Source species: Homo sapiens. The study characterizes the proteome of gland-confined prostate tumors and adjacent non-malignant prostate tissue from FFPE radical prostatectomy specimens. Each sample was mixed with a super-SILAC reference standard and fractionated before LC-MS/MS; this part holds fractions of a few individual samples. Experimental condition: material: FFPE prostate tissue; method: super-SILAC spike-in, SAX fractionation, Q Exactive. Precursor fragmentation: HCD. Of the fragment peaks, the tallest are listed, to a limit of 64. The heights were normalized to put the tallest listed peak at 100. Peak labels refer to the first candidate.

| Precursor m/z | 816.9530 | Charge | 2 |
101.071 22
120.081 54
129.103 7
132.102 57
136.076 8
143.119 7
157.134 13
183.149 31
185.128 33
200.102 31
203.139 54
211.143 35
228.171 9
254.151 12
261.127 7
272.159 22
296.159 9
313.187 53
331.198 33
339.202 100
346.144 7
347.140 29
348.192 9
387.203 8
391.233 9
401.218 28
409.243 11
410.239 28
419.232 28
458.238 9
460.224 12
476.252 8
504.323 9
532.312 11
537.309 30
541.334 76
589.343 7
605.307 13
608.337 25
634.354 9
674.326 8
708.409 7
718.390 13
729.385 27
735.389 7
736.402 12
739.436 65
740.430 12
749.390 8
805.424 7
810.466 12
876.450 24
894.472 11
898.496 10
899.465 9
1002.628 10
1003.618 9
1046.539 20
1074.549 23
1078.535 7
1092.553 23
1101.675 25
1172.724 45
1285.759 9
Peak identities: 132.102 = y(1), 203.139 = y(2), 331.198 = y(3), 541.334 = y(5), 739.436 = y(7), 810.466 = y(8), 185.128 = b(2), 272.159 = b(3), 419.232 = b(4), 532.312 = b(5), 736.402 = b(7), 894.472 = b(9), 313.187 = y(3)-H2O, 254.151 = b(3)-H2O, 401.218 = b(4)-H2O, 718.390 = b(7)-H2O, 805.424 = b(8)-H2O, 876.450 = b(9)-H2O, 1074.549 = b(11)-H2O, 157.134 = a(2), 391.233 = a(4), 708.409 = a(7), 183.149 = int. PI-CO, 200.102 = int. QA, 211.143 = int. PI, 296.159 = int. PTP, 339.202 = int. PIQ, 348.192 = int. LSF, 409.243 = int. PTPI, 410.239 = int. PIQA, 608.337 = int. PTPIQA, 101.071 = immonium Q, 120.081 = immonium F
Peptide candidates:
#1 ALSFLGFSAPTPIQAL (99%)
Formula: C78H121N17O21
Calculated monoisotopic mass: 1631.8923 Da
Mass error: -0.5 ppm
Matched intensity: 70%
Backbone bonds with an ion: 11 of 15
Taxon: Homo sapiens
Measured neutral mass: 1631.891 Da